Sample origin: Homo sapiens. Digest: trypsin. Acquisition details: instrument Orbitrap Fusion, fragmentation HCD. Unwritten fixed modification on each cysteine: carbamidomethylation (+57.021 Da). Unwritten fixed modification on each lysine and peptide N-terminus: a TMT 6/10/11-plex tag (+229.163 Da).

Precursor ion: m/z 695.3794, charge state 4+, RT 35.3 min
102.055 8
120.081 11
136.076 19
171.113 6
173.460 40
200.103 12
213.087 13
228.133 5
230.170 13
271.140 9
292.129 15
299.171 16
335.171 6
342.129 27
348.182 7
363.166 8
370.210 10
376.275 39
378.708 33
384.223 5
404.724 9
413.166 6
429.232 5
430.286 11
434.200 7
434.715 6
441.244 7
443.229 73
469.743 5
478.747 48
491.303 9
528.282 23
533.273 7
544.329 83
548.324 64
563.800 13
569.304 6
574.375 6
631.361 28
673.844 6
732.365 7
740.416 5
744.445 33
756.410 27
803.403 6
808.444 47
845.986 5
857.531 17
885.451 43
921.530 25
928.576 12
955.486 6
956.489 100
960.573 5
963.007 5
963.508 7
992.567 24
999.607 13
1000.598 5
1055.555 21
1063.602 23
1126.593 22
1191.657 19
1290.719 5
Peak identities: 376.275 y1 +K | 491.303 y2 +D | 548.324 y3 +G | 348.182 y4++ +M[+15.9949] | 808.444 y5 +L | 404.724 y5++ | 921.530 y6 +I | 992.567 y7 +A | 1063.602 y8 +A | 1191.657 y9 +Q | 1290.719 y10 +V | 430.286 b2 +SI | 544.329 b3 +N | 756.410 b5 +PD | 885.451 b6 +E | 956.489 b7 +A | 1055.555 b8 +V | 1126.593 b9 +A | 631.361 y4-CH4SO | 744.445 y5-CH4SO | 857.531 y6-CH4SO | 999.607 y8-CH4SO | 171.113 internal AV | 200.103 internal QA | 213.087 internal PD | 228.133 internal IN | 271.140 internal QAA | 292.129 internal AYG | 299.171 internal AVQ | 342.129 internal PDE | 363.166 internal AYGA | 370.210 internal AAVQ | 384.223 internal QAAI | 413.166 internal PDEA | 102.055 imm(E) | 136.076 imm(Y) | 230.170 whole tag
Matches:
1. SINPDEAVAYGAAVQAAILM[+15.9949]GDK 90%
Mods: oxidation on M20
Molecular formula: C116[13C]8H202N28[15N]2O39S
Bond coverage: 17 of 22